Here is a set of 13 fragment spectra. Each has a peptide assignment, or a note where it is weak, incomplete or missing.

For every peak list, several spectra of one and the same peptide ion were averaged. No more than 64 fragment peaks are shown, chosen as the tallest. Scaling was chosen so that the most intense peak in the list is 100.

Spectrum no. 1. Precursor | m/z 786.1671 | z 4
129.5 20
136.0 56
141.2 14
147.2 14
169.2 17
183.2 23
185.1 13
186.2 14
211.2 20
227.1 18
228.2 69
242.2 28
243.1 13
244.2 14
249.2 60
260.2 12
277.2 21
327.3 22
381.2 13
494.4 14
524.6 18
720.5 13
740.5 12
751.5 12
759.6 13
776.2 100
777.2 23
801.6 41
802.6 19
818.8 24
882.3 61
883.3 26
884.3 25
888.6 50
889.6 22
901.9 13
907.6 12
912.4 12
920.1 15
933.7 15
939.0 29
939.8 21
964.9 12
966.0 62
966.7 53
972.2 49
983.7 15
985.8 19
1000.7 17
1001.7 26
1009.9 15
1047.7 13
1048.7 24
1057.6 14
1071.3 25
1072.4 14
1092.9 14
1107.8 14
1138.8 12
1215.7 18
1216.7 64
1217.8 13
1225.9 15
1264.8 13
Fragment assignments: 147.2 = y1 | 260.2 = y2 | 494.4 = y4 | 801.6 = y7 | 888.6 = y8 | 1001.7 = y9 | 1138.8 = y10 | 1225.9 = y11 | 776.2 = y14(2+) | 882.3 = y16(2+) | 966.0 = y18(2+) | 972.2 = y28(3+) | 228.2 = b2 | 327.3 = b3 | 983.7 = y9-18 | 211.2 = b2-17 | 740.5 = b8-18 | 1071.3 = y20(2+) or b21(2+) | 802.6 = y7 isotope | 889.6 = y8 isotope
Hits:
1. INVGSTAN(+0.98)DKPIPAPDPEVSHISPPLSFIK - 0.99
Molecular formula: C142H225N35O45

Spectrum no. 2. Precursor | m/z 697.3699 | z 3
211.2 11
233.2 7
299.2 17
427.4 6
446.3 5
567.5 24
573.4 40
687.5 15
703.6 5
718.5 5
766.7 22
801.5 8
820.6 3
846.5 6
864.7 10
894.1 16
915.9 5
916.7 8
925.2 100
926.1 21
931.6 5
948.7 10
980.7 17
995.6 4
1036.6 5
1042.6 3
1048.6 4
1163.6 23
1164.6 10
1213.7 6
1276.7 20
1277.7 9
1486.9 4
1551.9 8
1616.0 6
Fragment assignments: 573.4 = y5 | 801.5 = y7 | 766.7 = y13(2+) | 925.2 = y16(2+) | 299.2 = b3 | 687.5 = b6 | 864.7 = b15(2+)
Hits:
1. IQGLM(+15.99)QAFRVEDLPIESK - 0.90
Molecular formula: C92H152N24O29S

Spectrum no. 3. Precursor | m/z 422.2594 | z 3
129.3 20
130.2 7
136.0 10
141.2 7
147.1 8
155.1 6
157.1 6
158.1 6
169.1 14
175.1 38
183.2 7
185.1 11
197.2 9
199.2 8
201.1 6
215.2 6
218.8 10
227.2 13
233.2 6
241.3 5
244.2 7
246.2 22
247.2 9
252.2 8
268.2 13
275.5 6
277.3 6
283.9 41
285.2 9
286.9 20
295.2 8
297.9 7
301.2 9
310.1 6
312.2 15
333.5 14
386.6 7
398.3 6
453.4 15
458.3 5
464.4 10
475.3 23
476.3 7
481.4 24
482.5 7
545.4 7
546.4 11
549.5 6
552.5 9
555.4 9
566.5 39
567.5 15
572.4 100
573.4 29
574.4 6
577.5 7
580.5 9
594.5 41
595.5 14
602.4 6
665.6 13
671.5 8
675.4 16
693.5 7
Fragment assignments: 175.1 = y1 | 312.2 = y2 | 475.3 = y3 | 572.4 = y4 | 286.9 = y4(2+) | 671.5 = y5 | 285.2 = b2 | 481.4 = b4 | 241.3 = b4(2+) | 594.5 = b5 | 297.9 = b5(2+) | 693.5 = b6 | 458.3 = y3-17 | 268.2 = b2-17 | 464.4 = b4-17 | 577.5 = b5-17 | 453.4 = a4 | 295.2 = y2-17 or y7(3+) | 136.0 = immonium Y | 476.3 = y3 isotope | 482.5 = b4 isotope | 573.4 = y4 isotope | 595.5 = b5 isotope
Hits:
1. KRPVIVPYHR - 0.99
Molecular formula: C59H97N19O12

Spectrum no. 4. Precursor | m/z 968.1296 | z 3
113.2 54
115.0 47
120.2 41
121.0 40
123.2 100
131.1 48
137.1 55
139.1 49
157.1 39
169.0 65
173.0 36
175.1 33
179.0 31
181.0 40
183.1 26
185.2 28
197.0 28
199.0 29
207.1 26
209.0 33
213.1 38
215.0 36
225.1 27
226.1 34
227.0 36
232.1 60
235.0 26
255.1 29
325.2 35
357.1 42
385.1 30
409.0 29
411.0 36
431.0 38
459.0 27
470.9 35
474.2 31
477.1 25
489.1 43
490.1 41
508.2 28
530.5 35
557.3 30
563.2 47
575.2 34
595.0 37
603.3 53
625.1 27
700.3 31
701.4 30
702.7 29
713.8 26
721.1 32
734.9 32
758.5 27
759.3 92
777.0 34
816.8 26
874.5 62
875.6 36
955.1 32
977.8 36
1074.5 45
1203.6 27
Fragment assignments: 175.1 = y1 | 232.1 = y2 | 474.2 = y4 | 603.3 = y5 | 759.3 = y7 | 874.5 = y8 | 1074.5 = y10 | 1203.6 = y11 | 409.0 = b4 | 508.2 = b5 | 758.5 = b15(2+) | 713.8 = b14-18(2+) | 120.2 = immonium F | 875.6 = y8 isotope
Hits:
1. GFGFVSFSTAEDAQAALESLDGVELEGR - 0.90
Molecular formula: C127H192N32O46

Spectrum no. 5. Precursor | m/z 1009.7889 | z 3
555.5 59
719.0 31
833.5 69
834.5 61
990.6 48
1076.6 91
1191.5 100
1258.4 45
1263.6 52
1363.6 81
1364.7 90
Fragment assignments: 1076.6 = y10 | 1191.5 = y11 | 1363.6 = y13 | 1258.4 = y26(2+)
Hits:
1. GTAPADSSLTGDGHAAALATADTDSNASDNPR - 0.60
2. other - 0.40

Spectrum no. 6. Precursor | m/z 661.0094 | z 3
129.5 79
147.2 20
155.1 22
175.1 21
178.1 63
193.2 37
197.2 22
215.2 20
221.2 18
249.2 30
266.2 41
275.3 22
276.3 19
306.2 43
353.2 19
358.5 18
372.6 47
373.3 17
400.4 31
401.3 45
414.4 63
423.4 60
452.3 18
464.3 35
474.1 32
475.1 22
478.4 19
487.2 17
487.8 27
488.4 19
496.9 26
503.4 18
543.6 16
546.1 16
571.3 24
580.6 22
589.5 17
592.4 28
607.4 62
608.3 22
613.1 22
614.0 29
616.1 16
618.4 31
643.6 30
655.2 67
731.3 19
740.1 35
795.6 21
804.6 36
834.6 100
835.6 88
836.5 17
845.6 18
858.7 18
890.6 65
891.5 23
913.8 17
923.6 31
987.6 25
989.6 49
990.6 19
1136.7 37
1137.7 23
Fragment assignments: 147.2 = y1 | 275.3 = y2 | 503.4 = y4 | 618.4 = y5 | 890.6 = y8 | 989.6 = y9 | 1136.7 = y10 | 858.7 = y15(2+) | 266.2 = b2 | 478.4 = b4 | 607.4 = b5 | 423.4 = b7(2+) | 496.9 = b8(2+) | 740.1 = b13(2+) | 804.6 = b14(2+) | 913.8 = y16-18(2+) | 249.2 = b2-17 | 795.6 = b14-18(2+) | 487.8 = b8-18(2+) or b13-18(3+) | 845.6 = b7 or b15-17(2+) | 655.2 = p-18(3+) | 608.3 = b5 isotope | 891.5 = y8 isotope | 990.6 = y9 isotope | 1137.7 = y10 isotope
Hits:
1. HQLVEHTFVSNADEVKK - 0.99
Molecular formula: C87H137N25O28

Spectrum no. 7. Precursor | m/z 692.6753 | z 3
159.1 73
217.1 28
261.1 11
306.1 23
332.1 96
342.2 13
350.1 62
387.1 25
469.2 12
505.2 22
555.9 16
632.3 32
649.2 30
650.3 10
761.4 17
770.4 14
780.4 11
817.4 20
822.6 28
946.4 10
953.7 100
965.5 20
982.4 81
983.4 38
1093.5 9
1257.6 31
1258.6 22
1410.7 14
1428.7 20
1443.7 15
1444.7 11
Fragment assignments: 770.4 = y6 | 982.4 = y8 | 555.9 = y9(2+) | 1257.6 = y10 | 1443.7 = y11 | 822.6 = y13(2+) | 953.7 = y15(2+) | 217.1 = b4(2+) | 965.5 = y8-17 | 1093.5 = y9-17 | 159.1 = immonium W | 983.4 = y8 isotope | 1258.6 = y10 isotope | 1444.7 = y11 isotope
Hits:
1. GIDFSLWFKPDKYPTDF - 0.90
Molecular formula: C102H138N20O27

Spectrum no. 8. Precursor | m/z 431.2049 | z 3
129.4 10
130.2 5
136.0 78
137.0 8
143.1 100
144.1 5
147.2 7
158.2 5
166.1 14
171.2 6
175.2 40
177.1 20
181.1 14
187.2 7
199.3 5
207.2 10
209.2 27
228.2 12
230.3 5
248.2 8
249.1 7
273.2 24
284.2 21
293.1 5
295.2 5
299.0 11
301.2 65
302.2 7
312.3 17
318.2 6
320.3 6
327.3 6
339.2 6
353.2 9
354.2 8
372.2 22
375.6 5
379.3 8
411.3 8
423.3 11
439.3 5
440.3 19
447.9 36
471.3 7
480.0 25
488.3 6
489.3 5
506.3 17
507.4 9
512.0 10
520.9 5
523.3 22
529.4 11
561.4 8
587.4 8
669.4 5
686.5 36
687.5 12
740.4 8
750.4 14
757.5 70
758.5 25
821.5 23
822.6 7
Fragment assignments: 175.2 = y1 | 312.3 = y2 | 440.3 = y3 | 587.4 = y4 | 750.4 = y5 | 821.5 = y6 | 411.3 = y6(2+) | 480.0 = y7(2+) | 561.4 = y8(2+) | 171.2 = b2 | 471.3 = b4 | 353.2 = b6(2+) | 158.2 = y1-17 | 295.2 = y2-17 | 423.3 = y3-17 | 143.1 = a2 | 136.0 = immonium Y | 822.6 = y6 isotope
Hits:
1. GIYHAYM(+15.99)QHR - 0.99
Molecular formula: C57H82N18O15S

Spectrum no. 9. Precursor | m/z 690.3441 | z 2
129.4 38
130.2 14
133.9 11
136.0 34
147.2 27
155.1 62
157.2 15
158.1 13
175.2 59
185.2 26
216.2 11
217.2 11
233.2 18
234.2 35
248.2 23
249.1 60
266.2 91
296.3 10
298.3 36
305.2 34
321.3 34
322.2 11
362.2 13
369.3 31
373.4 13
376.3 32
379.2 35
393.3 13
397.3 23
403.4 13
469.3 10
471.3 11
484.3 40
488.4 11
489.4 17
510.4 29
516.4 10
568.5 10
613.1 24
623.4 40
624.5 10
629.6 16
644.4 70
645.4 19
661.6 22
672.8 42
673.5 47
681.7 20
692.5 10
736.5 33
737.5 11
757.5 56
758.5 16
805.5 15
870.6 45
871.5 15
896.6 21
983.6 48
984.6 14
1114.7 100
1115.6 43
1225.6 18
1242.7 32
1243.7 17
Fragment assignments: 147.2 = y1 | 234.2 = y2 | 321.3 = y3 | 484.3 = y4 | 644.4 = y5 | 757.5 = y6 | 870.6 = y7 | 983.6 = y8 | 1114.7 = y9 | 1242.7 = y10 | 266.2 = b2 | 397.3 = b3 | 510.4 = b4 | 623.4 = b5 | 736.5 = b6 | 896.6 = b7 | 216.2 = y2-18 | 217.2 = y2-17 | 1225.6 = y10-17 | 613.1 = y10-18(2+) | 248.2 = b2-18 | 249.1 = b2-17 | 369.3 = a3 | 379.2 = b3-18 or y6(2+) | 681.7 = p-18(2+) | 136.0 = immonium Y | 624.5 = b5 isotope | 645.4 = y5 isotope | 737.5 = b6 isotope | 758.5 = y6 isotope | 871.5 = y7 isotope | 984.6 = y8 isotope | 1115.6 = y9 isotope | 1243.7 = y10 isotope
Hits:
1. HQMLLLC(+57.02)YSSK - 0.99
Molecular formula: C60H98N16O17S2

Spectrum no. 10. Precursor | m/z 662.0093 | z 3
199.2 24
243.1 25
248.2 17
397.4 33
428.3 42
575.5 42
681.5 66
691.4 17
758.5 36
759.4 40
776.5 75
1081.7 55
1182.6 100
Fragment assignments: 1081.7 = y10 | 1182.6 = y11 | 776.5 = y14(2+) | 575.5 = y16(3+) | 243.1 = b2-18
Hits:
1. IFATQLQTDTANPAIDHK - 0.60
2. other - 0.40

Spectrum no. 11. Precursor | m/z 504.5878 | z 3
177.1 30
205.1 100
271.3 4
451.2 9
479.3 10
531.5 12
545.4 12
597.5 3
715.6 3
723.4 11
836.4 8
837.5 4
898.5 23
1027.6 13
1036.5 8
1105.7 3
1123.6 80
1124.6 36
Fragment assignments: 1123.6 = y9 | 205.1 = b2 | 271.3 = y2-17 | 1105.7 = y9-18 | 177.1 = a2 | 1124.6 = y9 isotope
Hits:
1. FGAIPEDHDELLR - 0.60
2. other - 0.40

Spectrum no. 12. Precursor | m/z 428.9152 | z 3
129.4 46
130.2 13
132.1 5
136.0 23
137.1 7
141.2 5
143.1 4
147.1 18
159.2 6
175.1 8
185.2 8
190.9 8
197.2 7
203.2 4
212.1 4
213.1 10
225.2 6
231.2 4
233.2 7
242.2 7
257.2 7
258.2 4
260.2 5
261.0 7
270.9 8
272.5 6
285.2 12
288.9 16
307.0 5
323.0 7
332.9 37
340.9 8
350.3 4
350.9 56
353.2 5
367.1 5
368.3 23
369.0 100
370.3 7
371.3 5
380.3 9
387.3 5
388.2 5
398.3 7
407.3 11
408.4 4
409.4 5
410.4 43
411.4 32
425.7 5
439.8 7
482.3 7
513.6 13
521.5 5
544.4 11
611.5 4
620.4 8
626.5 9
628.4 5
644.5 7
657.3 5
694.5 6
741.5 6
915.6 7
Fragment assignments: 147.1 = y1 | 260.2 = y2 | 407.3 = y3 | 544.4 = y4 | 657.3 = y5 | 915.6 = y7 | 370.3 = b3 | 628.4 = b5 | 741.5 = b6 | 439.8 = b7(2+) | 225.2 = b2-17 | 353.2 = b3-17 | 380.3 = b9(3+) or y9-18(3+) | 513.6 = b8(2+) or y8-18(2+)
Hits:
1. KLQEEIHFIK - 0.99
Molecular formula: C60H97N15O16

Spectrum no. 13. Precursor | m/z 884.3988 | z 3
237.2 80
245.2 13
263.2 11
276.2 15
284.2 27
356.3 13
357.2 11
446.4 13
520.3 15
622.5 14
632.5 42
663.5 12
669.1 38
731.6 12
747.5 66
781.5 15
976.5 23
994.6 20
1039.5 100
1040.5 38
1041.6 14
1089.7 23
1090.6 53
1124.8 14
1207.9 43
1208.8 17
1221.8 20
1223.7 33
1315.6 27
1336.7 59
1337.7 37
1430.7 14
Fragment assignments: 276.2 = y2 | 632.5 = y5 | 747.5 = y6 | 1039.5 = y8 | 520.3 = y8(2+) | 1315.6 = y10 | 1430.7 = y11 | 781.5 = y12(2+) | 284.2 = b3 | 976.5 = b9 | 1090.6 = b10 | 1221.8 = b11 | 1336.7 = b12 | 669.1 = b12(2+) | 1040.5 = y8 isotope | 1337.7 = b12 isotope
Hits:
1. IGLLSHPEENMDFEYEDLENEK - 0.90
Molecular formula: C115H171N27O43S

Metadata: Organism: Zea mays. Ions fragmented via HCD. Fragment m/z values are accurate only to about 0.5.